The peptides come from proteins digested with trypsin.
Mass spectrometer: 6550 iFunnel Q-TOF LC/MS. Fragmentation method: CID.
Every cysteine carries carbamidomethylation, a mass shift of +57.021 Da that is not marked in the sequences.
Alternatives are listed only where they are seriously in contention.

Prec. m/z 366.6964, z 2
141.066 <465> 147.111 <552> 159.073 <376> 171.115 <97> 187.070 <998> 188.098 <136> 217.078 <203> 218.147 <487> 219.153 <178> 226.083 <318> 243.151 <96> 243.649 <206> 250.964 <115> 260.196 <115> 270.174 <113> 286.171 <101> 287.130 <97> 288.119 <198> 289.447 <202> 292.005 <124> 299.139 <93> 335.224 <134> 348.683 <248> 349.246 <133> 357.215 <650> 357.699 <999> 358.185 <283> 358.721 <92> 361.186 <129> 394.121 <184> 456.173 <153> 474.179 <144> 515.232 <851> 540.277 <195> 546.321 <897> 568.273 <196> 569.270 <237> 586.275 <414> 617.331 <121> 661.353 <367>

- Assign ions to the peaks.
  147.111 = y1+, 187.070 = b2+, 260.196 = y2+, 288.119 = b3+, 357.699 = p-H2O++, 358.185 = p-NH3++, 456.173 = b5-NH3+, 546.321 = y5+, 568.273 = b6-H2O+, 586.275 = b6+, 661.353 = y6+

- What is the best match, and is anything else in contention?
  ADTNALK (95%)

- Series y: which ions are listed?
  y1, y2, y5 and y6.

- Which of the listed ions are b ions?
  b2, b3 and b6.

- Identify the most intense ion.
  Peak at m/z 357.699, assigned p-H2O++: the whole peptide after loss of water.

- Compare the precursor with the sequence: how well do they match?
  Calculated m/z: 366.6980; error: -4.3 ppm.